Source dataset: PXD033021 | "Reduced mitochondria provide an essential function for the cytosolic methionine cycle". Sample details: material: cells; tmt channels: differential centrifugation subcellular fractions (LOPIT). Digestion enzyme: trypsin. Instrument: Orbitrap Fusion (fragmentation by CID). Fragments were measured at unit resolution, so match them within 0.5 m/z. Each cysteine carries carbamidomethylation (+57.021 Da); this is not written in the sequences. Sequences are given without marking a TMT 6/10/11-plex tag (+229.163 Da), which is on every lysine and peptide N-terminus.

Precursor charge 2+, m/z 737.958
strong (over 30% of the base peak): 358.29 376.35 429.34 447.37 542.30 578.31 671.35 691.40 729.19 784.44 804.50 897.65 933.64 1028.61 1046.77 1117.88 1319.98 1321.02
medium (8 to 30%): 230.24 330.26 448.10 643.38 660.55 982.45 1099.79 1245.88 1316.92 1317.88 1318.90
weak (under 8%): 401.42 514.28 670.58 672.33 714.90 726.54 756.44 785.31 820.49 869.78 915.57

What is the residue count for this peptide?
Number of residues: 9.

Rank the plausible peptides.
QALEILMAK
P(correct): 0.99

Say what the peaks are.
a1	330.26
b1	358.29
y1	376.35
a2	401.42
b2	429.34
y2	447.37
a3	514.28
b3	542.30
y3	578.31
a4	643.38
b4	671.35
b4 M+1	672.33
y4	691.40
precursor-H2O++	729.19
a5	756.44
b5	784.44
b5 M+1	785.31
y5	804.50
a6	869.78
b6	897.65
y6-H2O	915.57
y6	933.64
b7	1028.61
y7	1046.77
b8	1099.79
y8	1117.88

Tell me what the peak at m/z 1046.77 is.
At m/z 1046.77 the ion is y7, which denotes the last 7 residues (LEILMAK), charge 1+.

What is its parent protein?
DNA-directed RNA polymerases I and III subunit RPAC1 (PAPYR_4274, A0ABQ8UMP2), residues 333 to 341.

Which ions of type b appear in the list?
b1, b2, b3, b4, b5, b6, b7 and b8.